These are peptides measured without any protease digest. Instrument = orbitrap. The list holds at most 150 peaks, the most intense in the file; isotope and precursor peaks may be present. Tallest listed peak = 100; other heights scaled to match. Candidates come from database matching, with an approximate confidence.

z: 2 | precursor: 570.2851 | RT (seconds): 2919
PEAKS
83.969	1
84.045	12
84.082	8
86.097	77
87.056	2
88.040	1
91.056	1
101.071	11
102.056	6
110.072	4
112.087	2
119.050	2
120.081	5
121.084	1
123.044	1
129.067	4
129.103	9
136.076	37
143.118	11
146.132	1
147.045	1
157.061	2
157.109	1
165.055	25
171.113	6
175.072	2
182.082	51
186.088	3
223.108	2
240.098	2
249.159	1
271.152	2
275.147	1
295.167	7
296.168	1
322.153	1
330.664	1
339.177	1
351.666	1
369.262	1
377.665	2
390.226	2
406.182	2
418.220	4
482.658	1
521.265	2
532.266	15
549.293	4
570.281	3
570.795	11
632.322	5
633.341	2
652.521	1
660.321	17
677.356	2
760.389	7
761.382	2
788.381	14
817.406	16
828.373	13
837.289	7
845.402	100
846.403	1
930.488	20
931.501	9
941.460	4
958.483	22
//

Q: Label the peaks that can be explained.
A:
84.05  immonium Q-NH3
86.10  immonium L/I
87.06  immonium N
101.07  immonium Q
112.09  immonium R-NH3
120.08  immonium F
121.08  immonium F 13C
136.08  immonium Y
143.12  internal-GL-CO
171.11  internal-GL
182.08  y1
186.09  internal-QG
271.15  b2
295.17  y2
296.17  y2 13C
322.15  b5-NH3++
330.66  b5++
390.23  a3
418.22  b3
532.27  b4
570.28  precursor++
660.32  b5
760.39  a6
788.38  b6
817.41  a7
828.37  b7-NH3
845.40  b7
846.40  b7 13C
930.49  a8
941.46  b8-NH3
958.48  b8

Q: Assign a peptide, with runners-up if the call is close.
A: RNFNQQGLY
How sure: 0.99

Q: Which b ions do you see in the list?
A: b2, b3, b4, b5, b6, b7 and b8.

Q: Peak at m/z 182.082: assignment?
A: The identity of the m/z 182.082 peak is y1: the last residue (Y), charge 1+.

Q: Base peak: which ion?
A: Identity of m/z 845.402: b7 - the first 7 residues (RNFNQQG), charge 1+.